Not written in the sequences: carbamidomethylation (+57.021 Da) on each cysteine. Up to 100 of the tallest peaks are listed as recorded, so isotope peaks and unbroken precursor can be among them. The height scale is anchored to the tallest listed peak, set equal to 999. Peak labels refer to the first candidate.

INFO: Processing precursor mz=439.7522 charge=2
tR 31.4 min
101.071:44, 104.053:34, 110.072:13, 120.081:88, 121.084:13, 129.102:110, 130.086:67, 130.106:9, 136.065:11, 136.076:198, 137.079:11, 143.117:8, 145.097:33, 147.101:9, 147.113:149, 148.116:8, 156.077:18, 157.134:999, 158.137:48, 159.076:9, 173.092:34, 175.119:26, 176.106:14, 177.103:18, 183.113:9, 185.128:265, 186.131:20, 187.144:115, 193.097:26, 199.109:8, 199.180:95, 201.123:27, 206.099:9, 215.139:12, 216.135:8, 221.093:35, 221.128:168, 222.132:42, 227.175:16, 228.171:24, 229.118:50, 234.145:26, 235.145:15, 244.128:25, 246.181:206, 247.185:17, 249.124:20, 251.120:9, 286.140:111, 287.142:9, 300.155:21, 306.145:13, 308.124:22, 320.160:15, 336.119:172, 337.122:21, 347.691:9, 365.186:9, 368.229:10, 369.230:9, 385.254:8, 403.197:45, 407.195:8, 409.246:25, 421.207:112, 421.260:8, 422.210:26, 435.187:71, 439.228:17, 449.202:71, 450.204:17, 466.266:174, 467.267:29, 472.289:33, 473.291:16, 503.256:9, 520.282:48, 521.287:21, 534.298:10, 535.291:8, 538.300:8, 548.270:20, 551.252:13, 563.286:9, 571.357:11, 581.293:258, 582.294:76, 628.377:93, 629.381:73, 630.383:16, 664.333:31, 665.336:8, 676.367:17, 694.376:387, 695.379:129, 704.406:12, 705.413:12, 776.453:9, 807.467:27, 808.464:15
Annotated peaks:
- 147.113: y1+ +K
- 246.181: y2+ +V
- 409.246: y3+ +Y
- 466.266: y4+ +G
- 581.293: y5+ +D
- 694.376: y6+ +I
- 347.691: y6++
- 807.467: y7+ +L
- 185.128: b2+ +AL
- 129.102: y1-H2O+
- 130.086: y1-NH3+
- 228.171: y2-H2O+
- 563.286: y5-H2O+
- 676.367: y6-H2O+
- 157.134: a2+
- 193.097: internal GY-CO
- 199.180: internal LI-CO
- 201.123: internal ID-CO
- 221.093: internal GY
- 227.175: internal LI
- 229.118: internal ID
- 286.140: internal IDG
- 320.160: internal GYV
- 336.119: internal DGY
- 435.187: internal DGYV
- 449.202: internal IDGY
- 136.076: imm Y
- 130.106: y1-H2O+ isotope
- 137.079: imm Y isotope
- 148.116: y1+ isotope
- 158.137: a2+ isotope
- 186.131: b2+ isotope
- 247.185: y2+ isotope
- 287.142: internal IDG isotope
- 337.122: internal DGY isotope
- 450.204: internal IDGY isotope
- 467.267: y4+ isotope
- 582.294: y5+ isotope
- 695.379: y6+ isotope
- 808.464: y7+ isotope
Peptide call: ALIDGYVK
Conf.: very strong, 99%
Modified residues: none; Elemental formula: C41H67N9O12; Theoretical neutral mass: 877.4909 Da; Bond coverage: 7 of 7; Observed mass: 877.490 Da; Termini: one end was not made by the enzyme; Order not fixed by the main ion series: none

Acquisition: Peptides were produced with trypsin as the protease. Instrument used: Q Exactive HF. Fragmentation used: HCD.